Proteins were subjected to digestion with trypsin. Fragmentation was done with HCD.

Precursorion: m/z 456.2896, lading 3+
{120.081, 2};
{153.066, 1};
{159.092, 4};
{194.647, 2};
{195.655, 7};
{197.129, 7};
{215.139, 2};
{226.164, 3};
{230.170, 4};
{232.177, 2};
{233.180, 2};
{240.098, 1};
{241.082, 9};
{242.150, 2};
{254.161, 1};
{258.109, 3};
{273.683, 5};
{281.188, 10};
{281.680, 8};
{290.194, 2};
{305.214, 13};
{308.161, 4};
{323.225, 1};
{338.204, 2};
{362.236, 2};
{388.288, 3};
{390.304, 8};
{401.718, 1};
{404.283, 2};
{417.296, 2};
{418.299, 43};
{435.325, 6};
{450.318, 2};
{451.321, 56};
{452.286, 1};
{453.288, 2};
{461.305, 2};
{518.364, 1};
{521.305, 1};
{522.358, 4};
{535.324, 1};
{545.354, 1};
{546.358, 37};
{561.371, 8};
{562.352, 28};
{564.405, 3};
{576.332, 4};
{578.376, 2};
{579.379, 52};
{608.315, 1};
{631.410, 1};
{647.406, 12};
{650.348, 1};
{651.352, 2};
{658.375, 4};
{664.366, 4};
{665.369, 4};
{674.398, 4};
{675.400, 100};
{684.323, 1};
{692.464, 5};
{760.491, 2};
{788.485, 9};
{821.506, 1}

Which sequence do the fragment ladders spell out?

Given a precursor m/z of 456.2896 and a charge of 3+, the neutral mass equals 1365.847 Da.

y ions read from the C-terminal end; the starting point is water plus a proton (19.018):
y1 451.321: +432.303 = K(+304.21)
y2 579.379: +128.058 = Q
y3 692.464: +113.085 = L/I
y4 821.506: +129.042 = E
Mass difference, last y ion to MH+: 545.35 = a gap that fits L/I + Q, after taking off the terminal +304.21 (order open)

b series (read from the N-terminus; start 1.007, a proton):
b1 404.283: +403.276 = V with the terminal +304.21
b3 546.358: +142.075 = tentatively A + A
b4 675.400: +129.042 = E
b5 788.485: +113.085 = L/I
From the last b ion up to MH+ less water: 560.36 = a gap that fits K(+304.21) + Q (order open)

Reading, N- to C-terminus: (tmtpro)-V<gap 142.075>ELQK(tmtpro) (unresolved stretches are given as masses). L stands for leucine or isoleucine, which have the same mass.

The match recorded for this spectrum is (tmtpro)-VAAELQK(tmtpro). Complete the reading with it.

The gap of 142.075 is AA, calculated 142.074.
Total: 1365.848 Da calculated, 1365.847 Da from the precursor.

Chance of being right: 95%
Peak assignments: 451.321 -> y_1 +K(tmtpro); 226.164 -> y_1²⁺; 579.379 -> y_2 +Q; 290.194 -> y_2²⁺; 692.464 -> y_3 +L; 821.506 -> y_4 +E; 404.283 -> b_1 +(tmtpro)-V; 546.358 -> b_3 +AA; 675.400 -> b_4 +E; 788.485 -> b_5 +L; 561.371 -> y_2-H2O; 562.352 -> y_2-NH3; 281.680 -> y_2-NH3²⁺; 518.364 -> a_3; 647.406 -> a_4; 760.491 -> a_5; 242.150 -> int LQ; 305.214 -> tag ion